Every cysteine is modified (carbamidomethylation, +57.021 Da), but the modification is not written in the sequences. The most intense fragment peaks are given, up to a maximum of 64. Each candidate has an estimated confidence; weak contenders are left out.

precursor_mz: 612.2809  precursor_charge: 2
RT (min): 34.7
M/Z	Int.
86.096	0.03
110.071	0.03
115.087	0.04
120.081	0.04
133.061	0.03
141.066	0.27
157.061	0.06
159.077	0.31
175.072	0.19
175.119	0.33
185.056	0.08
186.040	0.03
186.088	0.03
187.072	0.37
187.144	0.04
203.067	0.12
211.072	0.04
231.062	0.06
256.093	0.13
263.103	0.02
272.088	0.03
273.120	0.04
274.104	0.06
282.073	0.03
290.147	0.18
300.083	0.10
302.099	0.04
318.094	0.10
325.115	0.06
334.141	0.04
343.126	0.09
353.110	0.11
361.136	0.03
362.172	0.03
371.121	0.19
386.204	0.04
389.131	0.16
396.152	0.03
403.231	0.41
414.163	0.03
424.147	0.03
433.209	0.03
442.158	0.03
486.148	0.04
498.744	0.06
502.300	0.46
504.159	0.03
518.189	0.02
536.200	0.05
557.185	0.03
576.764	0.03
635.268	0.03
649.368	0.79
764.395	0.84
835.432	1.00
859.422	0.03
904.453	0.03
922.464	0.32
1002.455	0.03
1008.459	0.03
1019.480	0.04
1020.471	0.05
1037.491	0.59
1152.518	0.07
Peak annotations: 175.12: y1+, 290.15: y2+, 403.23: y3+, 502.30: y4+, 649.37: y5+, 764.40: y6+, 835.43: y7+, 922.46: y8+, 1037.49: y9+, 1152.52: y10+, 576.76: y10++, 187.07: b2+, 302.10: b3+, 389.13: b4+, 273.12: y2-NH3+, 386.20: y3-NH3+, 904.45: y8-H2O+, 1019.48: y9-H2O+, 1020.47: y9-NH3+, 371.12: b4-H2O+, 442.16: b5-H2O+, 557.19: b6-H2O+, 159.08: a2+, 274.10: a3+, 361.14: a4+, 175.07: internal N[+0.9840]S-CO, 185.06: internal N[+0.9840]S-H2O, 203.07: internal N[+0.9840]S, 231.06: internal DN[+0.9840], 263.10: internal DF, 300.08: internal DN[+0.9840]S-H2O, 318.09: internal DN[+0.9840]S, 334.14: internal ADF, 362.17: internal DFV, 433.21: internal ADFV, 86.10: Imm-L/I, 120.08: Imm-F
Plausible peptides:
#1 ADN[+0.9840]SADFVIDR	firm
Molecular formula: C51H78N14O21
Calculated mass: 1222.5466 Da
Error: +0.5 ppm
Intensity explained: 84%
Backbone bonds with an ion: 10 of 10
Neutral mass: 1222.547 Da

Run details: This sample is of Prevotella intermedia ATCC 25611 = DSM 20706 origin. Experimental condition: strain: ATCC 25611. The proteins underwent trypsin digestion. For these measurements the instrument was Orbitrap Fusion Lumos.